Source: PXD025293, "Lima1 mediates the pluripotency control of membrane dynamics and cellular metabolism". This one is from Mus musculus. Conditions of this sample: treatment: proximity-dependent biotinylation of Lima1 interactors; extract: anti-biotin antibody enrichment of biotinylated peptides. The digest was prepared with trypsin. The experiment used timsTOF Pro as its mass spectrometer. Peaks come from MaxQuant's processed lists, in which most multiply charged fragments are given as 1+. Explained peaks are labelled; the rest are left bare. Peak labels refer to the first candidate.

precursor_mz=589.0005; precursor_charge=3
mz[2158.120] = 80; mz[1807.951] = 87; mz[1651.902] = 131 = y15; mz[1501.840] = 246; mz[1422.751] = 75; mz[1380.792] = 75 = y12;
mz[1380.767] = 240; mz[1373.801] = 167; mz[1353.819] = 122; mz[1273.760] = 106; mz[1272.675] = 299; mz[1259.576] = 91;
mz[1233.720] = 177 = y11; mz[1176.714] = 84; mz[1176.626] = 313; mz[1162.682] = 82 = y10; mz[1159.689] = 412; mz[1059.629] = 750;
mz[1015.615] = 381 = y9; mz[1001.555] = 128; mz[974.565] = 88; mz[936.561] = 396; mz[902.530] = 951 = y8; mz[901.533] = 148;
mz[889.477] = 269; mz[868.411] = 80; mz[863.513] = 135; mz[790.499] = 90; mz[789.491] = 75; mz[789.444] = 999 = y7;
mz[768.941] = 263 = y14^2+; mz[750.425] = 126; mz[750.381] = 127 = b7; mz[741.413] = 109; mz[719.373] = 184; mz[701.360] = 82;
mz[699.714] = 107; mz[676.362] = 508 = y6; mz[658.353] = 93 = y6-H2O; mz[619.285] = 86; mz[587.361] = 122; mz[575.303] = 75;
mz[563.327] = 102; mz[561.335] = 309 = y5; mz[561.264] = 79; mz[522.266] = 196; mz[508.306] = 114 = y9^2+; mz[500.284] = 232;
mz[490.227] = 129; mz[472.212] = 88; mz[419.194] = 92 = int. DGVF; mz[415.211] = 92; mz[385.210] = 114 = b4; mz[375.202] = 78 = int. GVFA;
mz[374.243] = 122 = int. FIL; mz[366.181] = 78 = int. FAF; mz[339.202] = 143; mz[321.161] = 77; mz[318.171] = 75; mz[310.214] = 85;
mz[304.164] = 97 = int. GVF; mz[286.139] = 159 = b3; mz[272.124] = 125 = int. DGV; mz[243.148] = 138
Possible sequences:
  LDGVFAFILLDTANKK, probability 0.99
Modified residues: none
Calculated monoisotopic mass: 1763.9822 Da
Mass error: -1.4 ppm
Backbone bonds with an ion: 11 of 15
Peptide ends: one end was not made by the enzyme
Stretches of unproven order: T12-K16